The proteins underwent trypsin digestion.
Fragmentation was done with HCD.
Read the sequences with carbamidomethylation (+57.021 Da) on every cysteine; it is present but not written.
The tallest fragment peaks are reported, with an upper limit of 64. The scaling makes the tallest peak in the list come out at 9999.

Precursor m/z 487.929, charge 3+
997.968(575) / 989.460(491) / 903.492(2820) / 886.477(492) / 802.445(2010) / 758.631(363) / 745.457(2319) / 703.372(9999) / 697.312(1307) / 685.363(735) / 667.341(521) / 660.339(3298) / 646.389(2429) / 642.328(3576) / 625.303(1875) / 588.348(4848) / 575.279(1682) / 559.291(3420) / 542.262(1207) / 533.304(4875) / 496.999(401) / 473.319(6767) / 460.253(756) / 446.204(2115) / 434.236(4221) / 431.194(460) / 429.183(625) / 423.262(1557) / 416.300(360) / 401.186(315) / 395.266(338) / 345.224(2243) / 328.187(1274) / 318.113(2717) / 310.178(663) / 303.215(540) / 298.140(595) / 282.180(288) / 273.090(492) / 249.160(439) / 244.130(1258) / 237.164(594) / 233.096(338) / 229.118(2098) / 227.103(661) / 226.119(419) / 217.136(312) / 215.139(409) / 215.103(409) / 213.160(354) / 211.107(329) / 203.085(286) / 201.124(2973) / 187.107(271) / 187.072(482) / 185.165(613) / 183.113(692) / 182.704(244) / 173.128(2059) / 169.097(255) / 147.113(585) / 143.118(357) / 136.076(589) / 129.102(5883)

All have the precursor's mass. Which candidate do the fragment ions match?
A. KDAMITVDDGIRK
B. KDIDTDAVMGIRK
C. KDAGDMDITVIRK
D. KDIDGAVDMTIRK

KDAMITVDDGIRK, listed as A.

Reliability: very high
Interpreted peaks:
- 129.102: y1-H2O+
- 147.113: y1+
- 173.128: TV-CO internal
- 183.113: TV-H2O internal
- 187.072: DA internal
- 187.107: VD-CO internal
- 201.124: TV internal
- 203.085: AM internal
- 215.103: VD internal
- 215.139: IT internal
- 226.119: b2-H2O+
- 227.103: b2-NH3+
- 237.164: y4++
- 244.130: b2+
- 298.140: b3-NH3+
- 303.215: y2+
- 318.113: DAM internal
- 416.300: y3+
- 429.183: b4-NH3+
- 431.194: DAMI internal
- 446.204: b4+
- 473.319: y4+
- 542.262: b5-NH3+
- 559.291: b5+
- 588.348: y5+
- 642.328: b6-H2O+
- 660.339: b6+
- 667.341: y12++
- 685.363: y6-H2O+
- 703.372: y6+
- 802.445: y7+
- 903.492: y8+
- 989.460: b9+